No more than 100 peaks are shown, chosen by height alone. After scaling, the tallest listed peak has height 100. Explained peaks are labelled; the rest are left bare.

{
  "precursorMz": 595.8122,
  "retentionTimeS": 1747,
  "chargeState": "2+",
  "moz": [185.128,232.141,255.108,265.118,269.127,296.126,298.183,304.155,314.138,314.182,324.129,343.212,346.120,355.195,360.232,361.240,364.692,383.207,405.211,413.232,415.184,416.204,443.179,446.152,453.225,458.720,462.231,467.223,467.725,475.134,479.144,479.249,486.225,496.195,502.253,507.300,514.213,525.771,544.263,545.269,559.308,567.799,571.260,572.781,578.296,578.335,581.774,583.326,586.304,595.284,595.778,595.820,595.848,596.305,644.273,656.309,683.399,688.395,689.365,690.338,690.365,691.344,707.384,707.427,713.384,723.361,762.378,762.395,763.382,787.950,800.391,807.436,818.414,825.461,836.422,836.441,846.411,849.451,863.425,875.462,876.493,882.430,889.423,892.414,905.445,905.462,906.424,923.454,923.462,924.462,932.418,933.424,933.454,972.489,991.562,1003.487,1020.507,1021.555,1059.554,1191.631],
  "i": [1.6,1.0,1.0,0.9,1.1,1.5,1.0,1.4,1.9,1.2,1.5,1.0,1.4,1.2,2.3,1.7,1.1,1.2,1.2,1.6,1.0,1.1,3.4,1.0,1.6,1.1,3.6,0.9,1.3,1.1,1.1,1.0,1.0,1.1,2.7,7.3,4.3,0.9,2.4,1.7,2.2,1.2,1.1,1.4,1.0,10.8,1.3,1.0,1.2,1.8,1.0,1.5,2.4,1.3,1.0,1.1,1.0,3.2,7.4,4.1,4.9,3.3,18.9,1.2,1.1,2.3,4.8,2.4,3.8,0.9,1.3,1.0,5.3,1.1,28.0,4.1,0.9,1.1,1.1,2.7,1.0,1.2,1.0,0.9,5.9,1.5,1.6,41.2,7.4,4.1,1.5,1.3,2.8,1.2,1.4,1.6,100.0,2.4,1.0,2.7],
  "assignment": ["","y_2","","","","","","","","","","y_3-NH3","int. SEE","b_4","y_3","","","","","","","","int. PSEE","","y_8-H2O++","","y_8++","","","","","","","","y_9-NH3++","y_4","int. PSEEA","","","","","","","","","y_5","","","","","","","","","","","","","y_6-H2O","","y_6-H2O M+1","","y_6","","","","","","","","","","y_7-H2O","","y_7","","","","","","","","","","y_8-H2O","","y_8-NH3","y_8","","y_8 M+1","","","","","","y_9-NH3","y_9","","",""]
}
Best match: GLPSEEAFKGR
Assignment confidence: confident, 99%
PTMs: none; Calculated mass: 1189.6091 Da; Share of listed intensity explained: 67%; Backbone bonds with an ion: 8 of 10; From protein: Thioredoxin reductase (trxB, P0A9P5)

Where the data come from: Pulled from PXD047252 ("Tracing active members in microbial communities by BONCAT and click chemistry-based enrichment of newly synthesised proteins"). Species in the dataset: Saccharomyces cerevisiae and Escherichia coli str. K-12 substr. W3110. Sample details: extract: newly synthesised protein eluate (amino acid-blocked streptavidin beads). Proteins were digested with trypsin. For these measurements the instrument was Bruker Daltonics timsTOF series.